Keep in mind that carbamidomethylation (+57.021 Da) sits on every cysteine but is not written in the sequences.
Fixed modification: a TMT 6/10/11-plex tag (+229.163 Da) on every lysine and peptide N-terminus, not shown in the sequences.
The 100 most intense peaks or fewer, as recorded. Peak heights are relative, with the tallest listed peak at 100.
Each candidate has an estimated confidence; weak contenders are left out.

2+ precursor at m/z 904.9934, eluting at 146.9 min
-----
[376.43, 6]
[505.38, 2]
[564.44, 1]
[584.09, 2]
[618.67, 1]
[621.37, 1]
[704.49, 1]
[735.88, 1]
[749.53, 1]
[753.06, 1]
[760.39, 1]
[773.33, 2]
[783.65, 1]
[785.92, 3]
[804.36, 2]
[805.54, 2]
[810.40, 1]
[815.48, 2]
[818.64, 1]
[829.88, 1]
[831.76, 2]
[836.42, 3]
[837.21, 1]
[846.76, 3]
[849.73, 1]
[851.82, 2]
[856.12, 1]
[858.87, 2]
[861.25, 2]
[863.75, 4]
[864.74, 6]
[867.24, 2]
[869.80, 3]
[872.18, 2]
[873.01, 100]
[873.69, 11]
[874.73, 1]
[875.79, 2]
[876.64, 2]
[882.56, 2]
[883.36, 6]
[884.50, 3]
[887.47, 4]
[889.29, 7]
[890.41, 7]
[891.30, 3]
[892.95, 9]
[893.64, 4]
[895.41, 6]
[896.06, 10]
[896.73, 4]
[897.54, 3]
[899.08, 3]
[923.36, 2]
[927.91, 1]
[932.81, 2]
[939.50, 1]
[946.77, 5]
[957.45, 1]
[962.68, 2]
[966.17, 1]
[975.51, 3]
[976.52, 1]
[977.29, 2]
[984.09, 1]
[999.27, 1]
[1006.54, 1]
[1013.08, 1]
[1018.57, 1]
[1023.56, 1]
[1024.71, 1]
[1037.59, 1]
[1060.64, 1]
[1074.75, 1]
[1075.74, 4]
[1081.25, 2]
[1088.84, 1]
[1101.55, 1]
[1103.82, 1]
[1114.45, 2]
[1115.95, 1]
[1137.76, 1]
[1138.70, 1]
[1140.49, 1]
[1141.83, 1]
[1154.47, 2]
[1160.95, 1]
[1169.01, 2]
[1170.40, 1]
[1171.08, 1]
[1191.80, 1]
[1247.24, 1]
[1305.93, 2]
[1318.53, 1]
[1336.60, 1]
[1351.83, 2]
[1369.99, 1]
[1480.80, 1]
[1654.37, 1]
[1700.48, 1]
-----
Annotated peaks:
376.43,y1
863.75,y5
962.68,y6
1075.74,y7
946.77,b6
846.76,y5-NH3
896.06,parent-H2O^2+
Potential peptides: {"VEM(ox)EIVNMLEK": "probable, 90%"}
Modified residues: oxidation on M3; Molecular formula: C73[13C]8H139N15[15N]2O24S2; Error: -5.9 ppm; Explained intensity: 10%; Bond coverage: 4 of 10; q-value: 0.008; Source protein: Tropomodulin-1 (Tmod1, P49813); Protein positions: 298-308

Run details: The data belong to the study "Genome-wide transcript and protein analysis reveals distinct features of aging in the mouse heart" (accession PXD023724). The origin of the sample is Mus musculus. Experimental condition: strain: Diversity Outbred; material: heart; mixed in run: 10 mice of ages 6, 12 and 18 months, both sexes. enzyme=trypsin. Instrument: Orbitrap Fusion (fragmentation by CID). Low-resolution MS/MS; allow 0.5 m/z on fragment masses.